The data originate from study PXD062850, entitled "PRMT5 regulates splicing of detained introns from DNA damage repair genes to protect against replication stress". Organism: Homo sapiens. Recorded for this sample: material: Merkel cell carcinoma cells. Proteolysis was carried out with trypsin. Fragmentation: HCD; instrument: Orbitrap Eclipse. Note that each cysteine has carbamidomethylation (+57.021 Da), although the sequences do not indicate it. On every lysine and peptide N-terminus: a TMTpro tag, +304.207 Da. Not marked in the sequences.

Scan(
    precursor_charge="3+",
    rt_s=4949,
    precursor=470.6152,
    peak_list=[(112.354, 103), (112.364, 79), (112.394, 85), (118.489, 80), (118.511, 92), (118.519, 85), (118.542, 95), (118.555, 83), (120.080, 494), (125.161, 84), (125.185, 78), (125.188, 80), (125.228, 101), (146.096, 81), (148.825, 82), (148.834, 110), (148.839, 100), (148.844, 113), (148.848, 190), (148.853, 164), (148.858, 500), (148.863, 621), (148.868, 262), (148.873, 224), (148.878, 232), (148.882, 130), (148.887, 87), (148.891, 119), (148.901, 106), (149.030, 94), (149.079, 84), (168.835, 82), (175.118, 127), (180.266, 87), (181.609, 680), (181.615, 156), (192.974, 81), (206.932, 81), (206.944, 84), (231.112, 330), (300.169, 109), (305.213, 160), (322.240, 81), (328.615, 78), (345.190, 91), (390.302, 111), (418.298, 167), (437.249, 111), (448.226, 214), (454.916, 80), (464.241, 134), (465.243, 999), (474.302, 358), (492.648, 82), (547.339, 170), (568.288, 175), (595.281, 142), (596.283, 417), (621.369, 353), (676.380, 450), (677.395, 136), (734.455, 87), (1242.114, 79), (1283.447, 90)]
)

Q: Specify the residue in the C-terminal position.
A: Arginine, R.

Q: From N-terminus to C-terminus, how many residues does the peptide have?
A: Peptide length = 9 residues.

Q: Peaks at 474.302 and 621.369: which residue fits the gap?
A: Spacing 147.067 -> phenylalanine (F), residue mass 147.068.

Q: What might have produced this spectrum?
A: {"IEELFSIVR": "99%"}

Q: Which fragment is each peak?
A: 120.080 is imm(F), 676.380 is b3, 474.302 is y4, 621.369 is y5, 547.339 is b2, 418.298 is b1, 305.213 is intact tag, 175.118 is y1, 390.302 is a1, 734.455 is y6

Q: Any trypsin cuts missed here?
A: No, none.

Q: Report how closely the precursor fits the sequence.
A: Theoretical m/z = 470.6156, thus error = -0.9 ppm.

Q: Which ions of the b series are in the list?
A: b1, b2 and b3.

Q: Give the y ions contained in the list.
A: y1, y4, y5 and y6.